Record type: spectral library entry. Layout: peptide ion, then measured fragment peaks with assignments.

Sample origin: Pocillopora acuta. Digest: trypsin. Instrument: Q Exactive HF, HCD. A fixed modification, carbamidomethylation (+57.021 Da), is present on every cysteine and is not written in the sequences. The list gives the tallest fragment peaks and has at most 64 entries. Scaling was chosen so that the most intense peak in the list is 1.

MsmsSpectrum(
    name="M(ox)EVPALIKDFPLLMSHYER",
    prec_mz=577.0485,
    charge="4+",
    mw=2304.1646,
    mz=[169.097, 175.119, 183.149, 185.092, 199.180, 201.123, 211.144, 233.094, 235.107, 249.090, 259.073, 261.091, 272.172, 277.085, 282.181, 284.160, 302.645, 304.099, 304.163, 312.155, 324.226, 346.162, 360.156, 367.272, 376.154, 385.257, 391.195, 395.266, 411.682, 467.224, 480.245, 484.305, 500.283, 524.765, 531.241, 548.805, 561.049, 561.299, 573.291, 581.290, 593.328, 601.330, 604.283, 638.389, 644.012, 646.828, 649.681, 691.314, 704.338, 714.413, 744.355, 768.387, 785.458, 822.355, 824.351, 824.930, 882.488, 935.439, 995.592, 1048.522, 1108.674, 1145.578, 1292.631, 1407.683],
    RelativeIntensity=[0.30, 0.23, 0.16, 0.12, 0.10, 0.14, 0.17, 0.12, 0.10, 0.16, 0.11, 0.17, 0.11, 0.30, 0.42, 0.41, 0.19, 0.08, 0.10, 0.43, 0.10, 0.20, 0.09, 0.10, 0.43, 0.16, 0.11, 0.13, 0.17, 0.42, 0.09, 0.09, 0.42, 0.08, 0.12, 0.13, 0.18, 0.15, 0.50, 0.09, 0.15, 0.11, 0.39, 0.09, 0.48, 0.19, 0.11, 1.00, 0.16, 0.10, 0.09, 0.36, 0.15, 0.95, 0.13, 0.13, 0.08, 0.63, 0.22, 0.22, 0.11, 0.45, 0.09, 0.13],
    label=["int. PA", "y1", "int. PL-CO", "", "", "", "int. PL", "", "", "a2", "b2-H2O", "", "", "b2", "int. PAL", "", "y4 2+", "", "y2", "b3-CH4SO", "int. PLL", "y5 2+", "int. DFP", "", "b3", "", "int. KDF", "int. PALI", "y6 2+", "y3", "b5-CH4SO", "", "", "y8 2+", "", "", "precursor-CH4SO 4+", "precursor-CH4SO 4+ M+1", "y9 2+", "", "b6-CH4SO", "", "y4", "int. PALIKD", "y16 3+", "y10 2+", "", "y5", "y11 2+", "", "", "y12 2+", "", "y6", "", "y13 2+", "", "y7", "", "y8", "", "y9", "", "y11"]
)
Confidence: 0.99